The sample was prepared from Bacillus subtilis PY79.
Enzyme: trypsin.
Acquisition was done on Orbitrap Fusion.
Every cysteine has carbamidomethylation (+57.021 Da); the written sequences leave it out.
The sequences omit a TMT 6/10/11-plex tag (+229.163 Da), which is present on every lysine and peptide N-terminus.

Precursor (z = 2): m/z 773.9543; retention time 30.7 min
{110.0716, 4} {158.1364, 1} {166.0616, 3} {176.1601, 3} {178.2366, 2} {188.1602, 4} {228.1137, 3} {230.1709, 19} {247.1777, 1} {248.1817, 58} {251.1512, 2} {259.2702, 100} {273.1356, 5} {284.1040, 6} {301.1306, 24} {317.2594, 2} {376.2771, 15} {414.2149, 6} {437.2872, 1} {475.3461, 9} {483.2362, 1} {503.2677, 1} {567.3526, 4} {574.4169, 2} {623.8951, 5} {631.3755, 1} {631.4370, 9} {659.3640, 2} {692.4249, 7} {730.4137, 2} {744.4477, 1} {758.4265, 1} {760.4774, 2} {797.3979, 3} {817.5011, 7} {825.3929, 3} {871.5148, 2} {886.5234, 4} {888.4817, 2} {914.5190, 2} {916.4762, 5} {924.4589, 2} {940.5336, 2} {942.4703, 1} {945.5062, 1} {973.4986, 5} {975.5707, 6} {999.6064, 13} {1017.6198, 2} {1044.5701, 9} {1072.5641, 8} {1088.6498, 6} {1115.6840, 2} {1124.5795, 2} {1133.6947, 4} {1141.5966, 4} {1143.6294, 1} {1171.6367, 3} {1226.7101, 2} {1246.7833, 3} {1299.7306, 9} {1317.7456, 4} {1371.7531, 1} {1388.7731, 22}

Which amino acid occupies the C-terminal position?
K (lysine).

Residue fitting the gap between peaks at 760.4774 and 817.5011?
Taking the difference yields 57.0237, in agreement with glycine (G), residue mass 57.0215.

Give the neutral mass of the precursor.
1545.894 Da, the result of (m/z minus 1.00728) times 2.

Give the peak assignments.
H immonium (110.07); intact tag (230.17); y(1) (376.28); y(2) (475.35); y(3) (574.42); y(4) (631.44); b(4) (730.41); y(5) (760.48); y(6) (817.50); y(7)-H2O (886.52); a(6) (888.48); b(6) (916.48); a(7) (945.51); b(7) (973.50); y(8)-H2O (999.61); y(8) (1017.62); a(8) (1044.57); b(8) (1072.56); b(9) (1171.64)

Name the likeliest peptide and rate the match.
YHLSGEGVVK
How sure: almost certain
Could also be: none